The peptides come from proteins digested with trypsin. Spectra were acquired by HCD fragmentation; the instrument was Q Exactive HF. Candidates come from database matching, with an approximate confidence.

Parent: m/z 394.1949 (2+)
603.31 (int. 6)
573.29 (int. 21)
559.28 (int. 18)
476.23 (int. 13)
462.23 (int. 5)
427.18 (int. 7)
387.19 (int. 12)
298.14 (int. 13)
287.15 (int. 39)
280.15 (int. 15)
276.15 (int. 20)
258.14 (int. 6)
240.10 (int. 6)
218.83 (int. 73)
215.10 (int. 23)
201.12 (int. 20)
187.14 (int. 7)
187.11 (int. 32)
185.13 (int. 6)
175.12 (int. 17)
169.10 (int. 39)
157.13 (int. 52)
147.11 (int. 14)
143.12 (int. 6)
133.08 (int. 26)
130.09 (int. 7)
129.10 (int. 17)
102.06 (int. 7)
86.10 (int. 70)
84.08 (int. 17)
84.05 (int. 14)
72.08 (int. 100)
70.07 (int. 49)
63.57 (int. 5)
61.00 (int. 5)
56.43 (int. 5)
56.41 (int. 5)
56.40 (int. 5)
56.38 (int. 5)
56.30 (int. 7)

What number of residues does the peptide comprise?
It contains 7 residues.

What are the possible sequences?
VDPAEEK
P(correct): 95%

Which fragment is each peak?
| m/z | ion |
|---|---|
| 70.07 | P immonium |
| 72.08 | V immonium |
| 84.05 | E-H2O immonium |
| 84.08 | K-NH3 immonium |
| 102.06 | E immonium |
| 129.10 | y1-H2O |
| 130.09 | y1-NH3 |
| 147.11 | y1 |
| 169.10 | internal PA |
| 187.11 | a2 |
| 215.10 | b2 |
| 258.14 | y2-H2O |
| 276.15 | y2 |
| 287.15 | y5++ |
| 298.14 | internal PAE |
| 387.19 | y3-H2O |
| 427.18 | internal PAEE |
| 476.23 | y4 |
| 573.29 | y5 |